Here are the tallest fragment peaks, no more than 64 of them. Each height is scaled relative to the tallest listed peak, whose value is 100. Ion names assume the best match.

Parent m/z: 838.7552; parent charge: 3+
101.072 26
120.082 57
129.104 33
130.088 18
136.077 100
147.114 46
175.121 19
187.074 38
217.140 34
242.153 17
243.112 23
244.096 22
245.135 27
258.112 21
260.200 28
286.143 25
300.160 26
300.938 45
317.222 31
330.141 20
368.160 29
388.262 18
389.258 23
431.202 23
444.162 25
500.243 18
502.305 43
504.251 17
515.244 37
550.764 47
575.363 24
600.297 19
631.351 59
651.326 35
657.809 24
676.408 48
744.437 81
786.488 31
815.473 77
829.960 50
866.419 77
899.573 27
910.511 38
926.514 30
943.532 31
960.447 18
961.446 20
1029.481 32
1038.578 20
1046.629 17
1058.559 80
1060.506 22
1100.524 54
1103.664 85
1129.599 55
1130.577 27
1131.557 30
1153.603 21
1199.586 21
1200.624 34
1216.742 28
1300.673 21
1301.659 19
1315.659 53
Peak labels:
147.114	y1
260.200	y2
317.222	y3
388.262	y4
502.305	y5
631.351	y6
744.437	y7
815.473	y8
943.532	y9
1058.559	y10
1129.599	y11
1200.624	y12
1315.659	y13
504.251	b4
651.326	b5
866.419	b7
1029.481	b8
515.244	b8²⁺
1100.524	b9
550.764	b9²⁺
1199.586	b10
600.297	b10²⁺
657.809	b11²⁺
129.104	y1-H2O
130.088	y1-NH3
926.514	y9-NH3
187.074	int DA
242.153	int AGL
243.112	int NAG
244.096	int DQ
286.143	int AVD
101.072	imm. Q
120.082	imm. F
136.077	imm. Y
Rank 1: KM[Oxidation]DLFSQYAVDAADQALENAGLK (firm, 99%)
Calculated mass: 2513.2108 Da; Bonds covered: 18 of 22; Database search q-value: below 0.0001; Measured neutral mass: 2513.244 Da; Order taken from the database: K1-L4, S6-Q7
Another precursor seems to contribute: EAGELLATEGIQFDQAYTSVLTR [z=3] - y1 175.121, b3 258.112, y3 389.258, b5 500.243, y6 676.408, y8 910.511, y10 1153.603, y11 1300.673

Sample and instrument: Conditions of this sample: material: bacterial cells; medium: meat simulation medium; time: exponential growth phase. Proteins were proteolysed with trypsin. Note that the data were acquired on Q Exactive HF-X with HCD fragmentation.